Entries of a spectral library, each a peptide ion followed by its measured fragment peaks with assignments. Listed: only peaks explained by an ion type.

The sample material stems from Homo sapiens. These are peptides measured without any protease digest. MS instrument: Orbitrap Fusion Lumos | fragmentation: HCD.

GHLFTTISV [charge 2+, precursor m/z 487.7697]
peak 110.0713 / 24.1 (imm H)
peak 118.0863 / 30.1 (y1)
peak 120.0809 / 31.3 (imm F)
peak 187.1076 / 21.1 (y2-18)
peak 195.0876 / 19.9 (b2)
peak 205.1182 / 100.0 (y2)
peak 308.1714 / 45.4 (b3)
peak 639.3265 / 36.2 (b6-18)
peak 657.3372 / 38.7 (b6)
peak 752.4084 / 22.0 (b7-18)
peak 770.4194 / 16.3 (b7)
Confidence: firm, 99%

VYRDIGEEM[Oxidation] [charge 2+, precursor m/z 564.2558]
peak 136.0757 / 13.8 (imm Y)
peak 166.0533 / 82.2 (y1)
peak 235.1440 / 13.7 (a2)
peak 277.0851 / 46.8 (y2-18)
peak 295.0959 / 13.0 (y2)
peak 419.2396 / 6.9 (b3)
peak 481.1605 / 6.2 (y4)
peak 532.2574 / 18.5 (parent-64^2)
peak 534.2676 / 27.4 (b4)
peak 619.3584 / 11.3 (a5)
peak 647.3529 / 27.5 (b5)
peak 704.3727 / 23.9 (b6)
peak 805.4229 / 18.8 (a7)
peak 833.4155 / 100.0 (b7)
peak 865.3718 / 15.9 (y7)
peak 934.4644 / 33.7 (a8)
peak 944.4423 / 8.9 (b8-18)
peak 962.4584 / 83.2 (b8)
peak 1028.4357 / 9.9 (y8)
Confidence: firm, 99%

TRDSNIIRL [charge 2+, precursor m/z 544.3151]
peak 241.1295 / 37.9 (b2-17)
peak 258.1559 / 18.8 (b2)
peak 271.1763 / 38.8 (y2-17)
peak 288.2032 / 17.1 (y2)
peak 373.1829 / 31.6 (b3)
peak 401.2873 / 15.2 (y3)
peak 470.2555 / 9.3 (b8-17^2)
peak 478.7674 / 67.0 (b8^2)
peak 485.2787 / 15.5 (y8-17^2)
peak 493.7909 / 10.7 (y8^2)
peak 535.3082 / 17.7 (parent-18^2)
peak 535.8044 / 50.9 (parent-17^2)
peak 574.2580 / 26.7 (b5)
peak 659.3443 / 18.0 (a6)
peak 687.3423 / 60.2 (b6)
peak 715.4465 / 57.7 (y6)
peak 772.4308 / 16.3 (a7)
peak 800.4271 / 52.7 (b7)
peak 830.4742 / 100.0 (y7)
peak 939.5061 / 11.1 (b8-17)
Confidence: firm, 99%

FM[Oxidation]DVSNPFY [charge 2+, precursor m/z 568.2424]
peak 120.0809 / 40.8 (imm F)
peak 136.0757 / 25.7 (imm Y)
peak 182.0810 / 29.0 (y1)
peak 295.1111 / 13.4 (b2)
peak 329.1496 / 16.1 (y2)
peak 410.1382 / 14.9 (b3)
peak 426.2014 / 13.6 (y3)
peak 481.2108 / 17.4 (a4)
peak 509.2068 / 33.3 (b4)
peak 578.2254 / 9.7 (b5-18)
peak 692.2711 / 26.4 (b6-18)
peak 710.2820 / 100.0 (b6)
Confidence: firm, 99%

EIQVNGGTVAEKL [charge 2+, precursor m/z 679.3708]
peak 200.1391 / 11.2 (int QV-28)
peak 215.1390 / 62.7 (a2)
peak 225.1234 / 22.5 (b2-18)
peak 228.1344 / 13.2 (int QV)
peak 260.1964 / 24.0 (y2)
peak 353.1823 / 69.7 (b3-18)
peak 371.1936 / 29.6 (b3)
peak 389.2398 / 17.8 (y3)
peak 460.2752 / 28.3 (y4)
peak 549.3026 / 16.8 (y11-18^2)
peak 549.8029 / 18.6 (y11-18^2+i)
peak 774.4377 / 35.9 (y8)
peak 888.4808 / 100.0 (y9)
peak 987.5503 / 59.0 (y10)
peak 1098.5881 / 23.0 (y11-17)
peak 1115.6046 / 30.8 (y11)
Confidence: firm, 99%